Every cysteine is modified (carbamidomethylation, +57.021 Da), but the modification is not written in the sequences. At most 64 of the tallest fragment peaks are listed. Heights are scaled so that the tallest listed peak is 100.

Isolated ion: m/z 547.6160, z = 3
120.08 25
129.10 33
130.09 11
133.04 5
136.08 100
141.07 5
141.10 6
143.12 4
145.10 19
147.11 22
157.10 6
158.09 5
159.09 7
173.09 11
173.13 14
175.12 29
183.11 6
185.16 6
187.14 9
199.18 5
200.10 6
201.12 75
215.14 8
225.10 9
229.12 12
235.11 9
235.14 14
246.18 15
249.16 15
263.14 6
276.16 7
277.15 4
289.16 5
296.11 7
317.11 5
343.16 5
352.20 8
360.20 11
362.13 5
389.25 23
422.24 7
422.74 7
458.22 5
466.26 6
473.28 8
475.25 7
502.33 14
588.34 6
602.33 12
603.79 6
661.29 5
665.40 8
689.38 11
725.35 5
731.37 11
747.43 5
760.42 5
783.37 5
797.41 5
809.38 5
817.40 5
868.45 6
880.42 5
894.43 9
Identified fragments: [(120.08, "immonium F"), (129.10, "y1-H2O"), (130.09, "y1-NH3"), (147.11, "y1"), (277.15, "y2-NH3"), (422.24, "y3")]
First choice: KVDSHQHQKMQFK
Chance of being right: 60%
Other candidates: something unlisted (40%)

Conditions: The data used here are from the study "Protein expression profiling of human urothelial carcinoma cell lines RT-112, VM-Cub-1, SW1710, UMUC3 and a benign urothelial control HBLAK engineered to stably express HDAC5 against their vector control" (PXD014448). Sample species: Homo sapiens. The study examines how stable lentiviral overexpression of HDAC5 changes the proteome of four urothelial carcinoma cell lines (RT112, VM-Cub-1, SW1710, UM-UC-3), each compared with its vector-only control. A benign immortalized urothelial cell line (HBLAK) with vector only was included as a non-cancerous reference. Recorded for this sample: strain: HBLAK; material: cultured cells; genotype: empty vector control; health: benign urothelial; medium: CnT-Prime epithelial culture medium. Proteins were digested with trypsin. How were the spectra acquired? On Q Exactive, using HCD.